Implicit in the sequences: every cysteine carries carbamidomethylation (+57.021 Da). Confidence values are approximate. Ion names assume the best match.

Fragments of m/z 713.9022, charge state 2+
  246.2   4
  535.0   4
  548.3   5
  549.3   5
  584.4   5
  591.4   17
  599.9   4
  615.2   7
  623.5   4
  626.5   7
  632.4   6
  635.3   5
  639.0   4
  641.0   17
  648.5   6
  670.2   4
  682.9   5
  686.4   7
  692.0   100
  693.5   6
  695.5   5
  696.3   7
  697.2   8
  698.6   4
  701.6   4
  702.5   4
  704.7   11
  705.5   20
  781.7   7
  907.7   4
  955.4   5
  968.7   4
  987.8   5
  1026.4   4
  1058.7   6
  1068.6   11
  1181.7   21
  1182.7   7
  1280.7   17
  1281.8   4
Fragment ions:
246.2,y2 +VQ
648.5,y11++
955.4,b8
1181.7,b10 +II
591.4,b10++
1280.7,b11 +V
641.0,b11++
1068.6,b9 or y9
704.7,p-H2O++
1281.8,b11 13C
Best hit: MLNKPIEEIIVQ (prob. 99%)
Mods: none; Monoisotopic mass: 1425.7901 Da; Precursor error: -0.2 ppm; Backbone bonds with an ion: 4 of 11; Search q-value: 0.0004; From protein: Rab GDP dissociation inhibitor beta (GDI2, P50395); Position in protein: 250-261; Specificity: one end was not made by the enzyme; Residues the ladder does not order: L2-E8

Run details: Sample from Homo sapiens. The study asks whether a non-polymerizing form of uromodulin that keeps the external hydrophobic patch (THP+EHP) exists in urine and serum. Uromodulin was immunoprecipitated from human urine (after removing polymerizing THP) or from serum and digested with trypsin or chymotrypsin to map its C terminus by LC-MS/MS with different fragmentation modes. Recorded for this sample: method: Orbitrap Fusion Lumos, chymotrypsin digest, CID. Enzymatic digestion was performed using chymotrypsin. The spectra were recorded with CID fragmentation. Low-resolution MS/MS; allow 0.5 m/z on fragment masses.